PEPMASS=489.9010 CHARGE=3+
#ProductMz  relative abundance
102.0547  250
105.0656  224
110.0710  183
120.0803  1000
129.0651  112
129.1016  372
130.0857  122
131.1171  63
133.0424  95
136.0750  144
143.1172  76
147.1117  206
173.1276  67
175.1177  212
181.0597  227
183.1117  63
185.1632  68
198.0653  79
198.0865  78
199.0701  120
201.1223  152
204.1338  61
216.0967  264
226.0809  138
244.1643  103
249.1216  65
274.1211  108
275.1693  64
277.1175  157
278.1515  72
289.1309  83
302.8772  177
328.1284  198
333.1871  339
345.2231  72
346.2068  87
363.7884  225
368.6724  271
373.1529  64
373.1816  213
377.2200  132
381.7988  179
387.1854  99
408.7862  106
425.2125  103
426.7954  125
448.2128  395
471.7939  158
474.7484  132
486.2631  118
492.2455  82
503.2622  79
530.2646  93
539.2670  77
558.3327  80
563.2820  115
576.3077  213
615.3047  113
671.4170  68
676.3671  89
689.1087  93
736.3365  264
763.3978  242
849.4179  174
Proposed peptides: {"ENFEVLC(+57.02)KDGTR": "firm, 99%"}
PTMs: carbamidomethylation on C7 | Molecular formula: C61H98N18O22S | Monoisotopic mass: 1466.6824 Da | Precursor mass error: -0.8 ppm | Explained intensity: 41% | Cleavages seen: 8 of 11 | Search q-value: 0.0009 | Protein: Serotransferrin (TF, Q29443) | Protein positions: 583-594 | Precursor neutral mass: 1466.681 Da | Residues the ladder does not order: E1-F3, G10-T11
Fragment ions:
102.05  a1
120.08  imm(F)
133.04  imm(C(cam))
175.12  y1
216.10  a2
226.08  b2-H2O
333.19  y3
368.67  y6++
373.15  b3-H2O
425.21  y7++
448.21  y4
474.75  y8++
530.26  y9-H2O++
539.27  y9++
576.31  y5
736.34  y6
849.42  y7

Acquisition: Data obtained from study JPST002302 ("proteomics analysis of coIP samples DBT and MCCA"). The sample material stems from Mus musculus. Conditions of this sample: genotype: wild type; treatment: anti-DBT antibody pull-down. The proteins were cleaved with trypsin. Spectra were recorded on Q Exactive using HCD fragmentation.